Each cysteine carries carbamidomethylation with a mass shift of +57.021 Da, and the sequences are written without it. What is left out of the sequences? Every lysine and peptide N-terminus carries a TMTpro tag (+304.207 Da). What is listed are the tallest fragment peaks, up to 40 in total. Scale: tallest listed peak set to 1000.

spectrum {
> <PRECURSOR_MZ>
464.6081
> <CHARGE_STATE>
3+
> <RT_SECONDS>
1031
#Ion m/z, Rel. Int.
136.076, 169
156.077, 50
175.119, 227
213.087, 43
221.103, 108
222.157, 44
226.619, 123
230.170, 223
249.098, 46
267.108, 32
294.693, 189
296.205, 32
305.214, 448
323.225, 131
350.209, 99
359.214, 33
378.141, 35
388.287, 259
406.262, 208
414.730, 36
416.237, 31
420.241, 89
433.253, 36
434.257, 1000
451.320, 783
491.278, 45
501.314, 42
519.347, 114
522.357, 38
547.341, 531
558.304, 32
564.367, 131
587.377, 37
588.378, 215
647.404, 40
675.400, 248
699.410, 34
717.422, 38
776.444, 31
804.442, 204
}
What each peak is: 451.320 y(1), 588.378 y(2), 294.693 y(2)++, 420.241 b(1), 804.442 b(5), 776.444 a(5), 305.214 tag ion
Interpretation: DPSLSHK
Estimated probability: 0.95
Modified residues: only the fixed ones
Mass error: -2.9 ppm
Intensity explained: 31%
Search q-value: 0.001
Precursor neutral mass: 1390.802 Da
Stretches of unproven order: P2-S5

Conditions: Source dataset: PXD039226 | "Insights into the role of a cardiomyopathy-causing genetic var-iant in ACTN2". The sample was obtained from Mus musculus. Sample details: strain: C57BL/6J; material: embryonic heart ventricle; time: embryonic day 15.5; multiplexed genotypes: wild type and homozygous Actn2 p.Met228Thr (6 each). Proteolysis: trypsin. The instrument was Q Exactive HF.